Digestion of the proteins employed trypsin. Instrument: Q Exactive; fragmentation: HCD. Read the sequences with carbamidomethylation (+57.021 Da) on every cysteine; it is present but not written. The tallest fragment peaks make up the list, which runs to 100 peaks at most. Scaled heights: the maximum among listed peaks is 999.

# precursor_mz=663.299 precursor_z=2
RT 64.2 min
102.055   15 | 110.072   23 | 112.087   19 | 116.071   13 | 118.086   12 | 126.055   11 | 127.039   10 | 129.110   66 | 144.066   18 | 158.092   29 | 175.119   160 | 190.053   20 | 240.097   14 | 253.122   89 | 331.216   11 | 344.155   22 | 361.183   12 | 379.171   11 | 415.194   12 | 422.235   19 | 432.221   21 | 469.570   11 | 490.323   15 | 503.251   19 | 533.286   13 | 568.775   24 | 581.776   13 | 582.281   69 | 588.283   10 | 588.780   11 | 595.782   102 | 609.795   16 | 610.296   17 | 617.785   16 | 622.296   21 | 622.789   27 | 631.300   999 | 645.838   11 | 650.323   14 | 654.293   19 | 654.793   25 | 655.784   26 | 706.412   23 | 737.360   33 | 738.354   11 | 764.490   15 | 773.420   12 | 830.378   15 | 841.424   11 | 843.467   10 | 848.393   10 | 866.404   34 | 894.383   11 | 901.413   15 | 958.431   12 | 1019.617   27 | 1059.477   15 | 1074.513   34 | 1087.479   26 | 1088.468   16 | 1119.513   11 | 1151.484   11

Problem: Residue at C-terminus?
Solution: Arginine, i.e. R.

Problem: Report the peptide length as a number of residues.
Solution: The peptide has 11 residues.

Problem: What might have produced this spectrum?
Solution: (ac)-M(ox)NRESFAAGER
Conf.: 99%

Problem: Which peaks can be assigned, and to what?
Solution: 631.300 is parent-CH4SO 2+, 175.119 is y1, 866.404 is y8, 737.360 is y7, 158.092 is y1-NH3, 1087.479 is b10-CH4SO, 654.793 is parent-NH3 2+, 568.775 is y10 2+, 344.155 is y3-NH3, 432.221 is y4, 190.053 is b1, 503.251 is y5, 112.087 is imm. R-NH3, 654.293 is parent-H2O 2+, 830.378 is b7-CH4SO, 901.413 is b8-CH4SO, 102.055 is imm. E, 650.323 is y6, 240.097 is b2-CH4SO, 415.194 is y4-NH3, 361.183 is y3, 1151.484 is b10, 894.383 is b7, 1119.513 is y10-NH3, 848.393 is y8-H2O

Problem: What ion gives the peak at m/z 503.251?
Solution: The annotation at m/z 503.251 is y5, which stands for the last 5 residues (AAGER), charge 1+.

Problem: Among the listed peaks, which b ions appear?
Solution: b1, b7 and b10.

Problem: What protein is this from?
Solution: O-phosphoseryl-tRNA(Sec) selenium transferase (SEPSECS, Q9HD40), residues 1 to 11.

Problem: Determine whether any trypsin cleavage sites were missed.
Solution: 1, C-terminal to R3.